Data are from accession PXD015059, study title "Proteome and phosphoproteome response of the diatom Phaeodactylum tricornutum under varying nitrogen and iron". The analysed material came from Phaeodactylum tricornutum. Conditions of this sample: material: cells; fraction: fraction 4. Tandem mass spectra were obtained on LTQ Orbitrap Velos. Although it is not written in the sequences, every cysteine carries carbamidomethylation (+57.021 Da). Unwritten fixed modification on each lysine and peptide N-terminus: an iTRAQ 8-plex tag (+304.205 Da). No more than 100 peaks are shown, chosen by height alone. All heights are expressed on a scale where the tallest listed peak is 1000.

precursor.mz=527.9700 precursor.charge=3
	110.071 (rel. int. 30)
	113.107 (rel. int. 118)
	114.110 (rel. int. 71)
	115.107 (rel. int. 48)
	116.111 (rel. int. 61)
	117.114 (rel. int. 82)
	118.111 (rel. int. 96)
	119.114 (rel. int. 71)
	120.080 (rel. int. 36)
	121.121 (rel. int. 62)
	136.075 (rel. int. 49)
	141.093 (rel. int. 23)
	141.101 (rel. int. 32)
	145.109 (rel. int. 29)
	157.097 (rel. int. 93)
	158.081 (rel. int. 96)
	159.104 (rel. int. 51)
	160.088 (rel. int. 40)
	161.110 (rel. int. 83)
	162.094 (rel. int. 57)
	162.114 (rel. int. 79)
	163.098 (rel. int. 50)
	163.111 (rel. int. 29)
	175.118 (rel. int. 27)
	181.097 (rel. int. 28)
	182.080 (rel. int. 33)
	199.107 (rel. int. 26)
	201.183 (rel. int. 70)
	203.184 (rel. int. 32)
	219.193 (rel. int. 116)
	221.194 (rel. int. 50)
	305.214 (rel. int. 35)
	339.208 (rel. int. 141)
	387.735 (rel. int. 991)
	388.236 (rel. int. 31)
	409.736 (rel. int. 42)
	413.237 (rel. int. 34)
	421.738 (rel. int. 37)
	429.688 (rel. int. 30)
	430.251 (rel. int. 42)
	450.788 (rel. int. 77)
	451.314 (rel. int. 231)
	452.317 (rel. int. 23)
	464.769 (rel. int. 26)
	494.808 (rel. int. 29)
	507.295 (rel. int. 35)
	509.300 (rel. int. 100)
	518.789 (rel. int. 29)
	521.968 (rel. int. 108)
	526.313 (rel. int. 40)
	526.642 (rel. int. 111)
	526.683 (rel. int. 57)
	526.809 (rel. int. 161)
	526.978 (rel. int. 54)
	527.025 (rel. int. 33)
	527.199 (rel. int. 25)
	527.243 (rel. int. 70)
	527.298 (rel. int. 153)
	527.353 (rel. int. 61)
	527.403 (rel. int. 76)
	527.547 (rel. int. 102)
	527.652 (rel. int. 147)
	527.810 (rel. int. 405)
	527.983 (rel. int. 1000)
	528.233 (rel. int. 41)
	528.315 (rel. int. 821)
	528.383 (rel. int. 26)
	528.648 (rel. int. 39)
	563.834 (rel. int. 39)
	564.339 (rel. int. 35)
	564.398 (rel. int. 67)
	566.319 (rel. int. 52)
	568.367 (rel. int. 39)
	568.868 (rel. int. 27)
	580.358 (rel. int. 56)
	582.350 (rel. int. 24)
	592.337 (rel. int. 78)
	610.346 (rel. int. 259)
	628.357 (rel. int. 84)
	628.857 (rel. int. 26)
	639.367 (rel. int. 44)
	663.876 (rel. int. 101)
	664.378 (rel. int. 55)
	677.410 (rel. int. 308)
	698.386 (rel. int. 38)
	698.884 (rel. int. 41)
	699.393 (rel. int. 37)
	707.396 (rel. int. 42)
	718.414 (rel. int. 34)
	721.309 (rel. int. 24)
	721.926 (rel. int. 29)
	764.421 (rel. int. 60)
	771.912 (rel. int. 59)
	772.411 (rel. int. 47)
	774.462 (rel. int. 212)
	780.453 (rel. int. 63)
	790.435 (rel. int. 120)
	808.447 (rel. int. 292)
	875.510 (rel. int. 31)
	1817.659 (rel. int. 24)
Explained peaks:
387.74 y4++
677.41 y3
808.45 b5
610.35 b3
451.31 y1
774.46 y4
339.21 y3++
790.44 b5-H2O
113.11 reporter ion
521.97 parent-H2O+++
509.30 b2
118.11 reporter ion
117.11 reporter ion
592.34 b3-H2O
114.11 reporter ion
119.11 reporter ion
780.45 a5
121.12 reporter ion
116.11 reporter ion
580.36 y2
115.11 reporter ion
707.40 b4
305.21 cleaved tag
388.24 y4++ isotope
875.51 y5
181.10 internal-TP-H2O
199.11 internal-TP
582.35 a3
452.32 y1 isotope
First choice: GFTPTPPEK (confidence 0.99)
Modifications: only the fixed ones; Theoretical neutral mass: 1580.9024 Da